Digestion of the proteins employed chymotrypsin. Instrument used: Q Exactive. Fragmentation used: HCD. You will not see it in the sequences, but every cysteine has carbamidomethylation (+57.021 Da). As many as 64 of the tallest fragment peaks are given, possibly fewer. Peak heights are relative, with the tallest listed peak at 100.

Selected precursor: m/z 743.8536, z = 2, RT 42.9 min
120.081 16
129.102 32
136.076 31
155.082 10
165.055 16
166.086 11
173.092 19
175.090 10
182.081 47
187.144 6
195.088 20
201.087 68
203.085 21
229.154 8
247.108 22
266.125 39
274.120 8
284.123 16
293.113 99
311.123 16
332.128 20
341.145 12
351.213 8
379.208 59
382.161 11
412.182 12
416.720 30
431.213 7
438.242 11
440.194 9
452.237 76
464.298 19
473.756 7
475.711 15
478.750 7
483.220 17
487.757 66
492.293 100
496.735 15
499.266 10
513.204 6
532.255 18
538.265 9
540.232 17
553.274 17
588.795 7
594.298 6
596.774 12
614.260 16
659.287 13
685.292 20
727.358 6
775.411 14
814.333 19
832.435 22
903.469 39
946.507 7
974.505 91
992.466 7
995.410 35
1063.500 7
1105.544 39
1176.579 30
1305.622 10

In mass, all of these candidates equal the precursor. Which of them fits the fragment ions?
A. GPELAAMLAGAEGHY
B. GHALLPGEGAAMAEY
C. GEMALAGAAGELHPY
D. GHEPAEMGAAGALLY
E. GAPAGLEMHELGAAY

Result: B, GHALLPGEGAAMAEY. Count of matched b and y ions: 4 for A, 21 for B, 2 for C, 5 for D and 3 for E.

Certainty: very strong
Annotation:
mz,ion
136.076,Imm-Y
155.082,int(PG)
173.092,int(AE-CO)
175.090,int(AM-CO)
182.081,y1
195.088,b2
201.087,int(AE)
203.085,int(AM)
266.125,b3
274.120,int(AAM)
284.123,int(PGE)
293.113,y2-H2O
311.123,y2
332.128,int(MAE)
341.145,int(PGEG)
351.213,a4
379.208,b4
382.161,y3
412.182,int(PGEGA)
416.720,b9²⁺
452.237,b10²⁺
464.298,a5
478.750,b11-H2O²⁺
483.220,int(PGEGAA)
487.757,b11²⁺
492.293,b5
513.204,y4
553.274,b12²⁺
588.795,b13²⁺
775.411,b8
832.435,b9
903.469,b10
946.507,a11
974.505,b11
995.410,y10
1105.544,b12
1176.579,b13
1305.622,b14